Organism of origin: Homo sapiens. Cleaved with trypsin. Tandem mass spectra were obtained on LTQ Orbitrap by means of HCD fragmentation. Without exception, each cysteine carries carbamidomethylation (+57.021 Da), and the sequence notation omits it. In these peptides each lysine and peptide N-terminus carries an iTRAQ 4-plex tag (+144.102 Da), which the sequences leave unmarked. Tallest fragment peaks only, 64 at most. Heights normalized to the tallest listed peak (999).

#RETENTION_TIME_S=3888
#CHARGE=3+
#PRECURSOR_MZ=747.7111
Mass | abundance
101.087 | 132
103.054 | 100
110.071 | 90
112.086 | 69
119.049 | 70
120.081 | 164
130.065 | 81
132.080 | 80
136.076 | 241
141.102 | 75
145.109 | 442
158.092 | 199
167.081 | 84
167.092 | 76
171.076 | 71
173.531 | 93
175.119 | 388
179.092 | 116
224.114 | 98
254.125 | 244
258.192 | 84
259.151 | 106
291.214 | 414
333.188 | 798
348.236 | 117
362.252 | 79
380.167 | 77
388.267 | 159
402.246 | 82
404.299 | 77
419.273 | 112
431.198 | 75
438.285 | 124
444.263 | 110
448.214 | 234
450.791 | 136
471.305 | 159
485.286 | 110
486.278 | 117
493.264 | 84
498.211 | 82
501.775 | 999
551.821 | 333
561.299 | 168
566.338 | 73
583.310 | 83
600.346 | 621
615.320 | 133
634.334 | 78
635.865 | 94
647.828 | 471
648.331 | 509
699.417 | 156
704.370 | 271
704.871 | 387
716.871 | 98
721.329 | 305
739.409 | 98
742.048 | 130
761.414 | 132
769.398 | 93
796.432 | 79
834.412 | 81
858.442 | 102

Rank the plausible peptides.
NLNEKDYELLCLDGTR - high

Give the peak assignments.
501.775  b(6)^2
333.188  y(3)
648.331  b(8)^2 iso1
647.828  b(8)^2
145.109  tag ion
175.119  y(1)
704.871  b(9)^2 iso1
721.329  y(6)
704.370  b(9)^2
136.076  Imm-Y
448.214  y(4)
158.092  y(1)-NH3
561.299  y(5)
615.320  b(4)
742.048  p-NH3^3
486.278  b(3)
444.263  b(5)^2
259.151  b(1)
493.264  b(6)-NH3^2
583.310  b(7)^2
402.246  internal EK
834.412  y(7)
112.086  Imm-R-NH3